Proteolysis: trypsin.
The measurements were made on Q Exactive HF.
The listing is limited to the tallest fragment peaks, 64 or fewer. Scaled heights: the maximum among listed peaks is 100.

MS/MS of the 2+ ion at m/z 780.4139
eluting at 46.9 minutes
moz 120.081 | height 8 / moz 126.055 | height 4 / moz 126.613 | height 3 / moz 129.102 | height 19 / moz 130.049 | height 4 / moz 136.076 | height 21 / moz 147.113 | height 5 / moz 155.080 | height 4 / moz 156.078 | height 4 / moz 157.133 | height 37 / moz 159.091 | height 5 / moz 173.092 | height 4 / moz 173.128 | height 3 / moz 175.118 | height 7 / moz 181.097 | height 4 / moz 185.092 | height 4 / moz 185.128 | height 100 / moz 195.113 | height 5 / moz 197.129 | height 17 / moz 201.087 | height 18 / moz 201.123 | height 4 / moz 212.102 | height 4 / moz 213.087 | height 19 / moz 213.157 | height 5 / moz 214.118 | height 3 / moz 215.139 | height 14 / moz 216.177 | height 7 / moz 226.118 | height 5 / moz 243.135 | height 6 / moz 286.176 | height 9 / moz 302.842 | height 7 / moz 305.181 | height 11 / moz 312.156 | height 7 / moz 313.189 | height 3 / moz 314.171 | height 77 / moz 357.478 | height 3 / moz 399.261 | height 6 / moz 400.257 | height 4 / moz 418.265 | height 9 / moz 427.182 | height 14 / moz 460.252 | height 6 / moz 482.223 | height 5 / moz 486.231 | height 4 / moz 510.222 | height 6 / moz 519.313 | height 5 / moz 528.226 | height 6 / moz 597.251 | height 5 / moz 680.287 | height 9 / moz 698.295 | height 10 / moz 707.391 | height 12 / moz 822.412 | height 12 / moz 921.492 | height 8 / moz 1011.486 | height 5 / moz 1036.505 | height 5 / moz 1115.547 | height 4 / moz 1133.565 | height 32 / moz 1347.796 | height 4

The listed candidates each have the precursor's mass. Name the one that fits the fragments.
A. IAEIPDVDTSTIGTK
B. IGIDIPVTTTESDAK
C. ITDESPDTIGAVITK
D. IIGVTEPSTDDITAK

A = IAEIPDVDTSTIGTK. How many b and y ions match? 11 for A, 1 for B, 2 for C and 1 for D.

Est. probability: 0.99
Assigned peaks: 129.102 is y1-H2O, 147.113 is y1, 157.133 is a2, 173.092 is int AE-CO, 185.092 is int PD-CO, 185.128 is b2, 197.129 is int TI-H2O, 201.087 is int AE, 213.087 is int PD, 215.139 is int TI, 243.135 is int EI, 286.176 is a3, 305.181 is y3, 312.156 is int PDV, 314.171 is b3, 400.257 is y4-H2O, 418.265 is y4, 427.182 is int PDVD, 519.313 is y5, 528.226 is int PDVDT, 707.391 is y7, 822.412 is y8, 921.492 is y9, 1036.505 is y10, 1115.547 is y11-H2O, 1133.565 is y11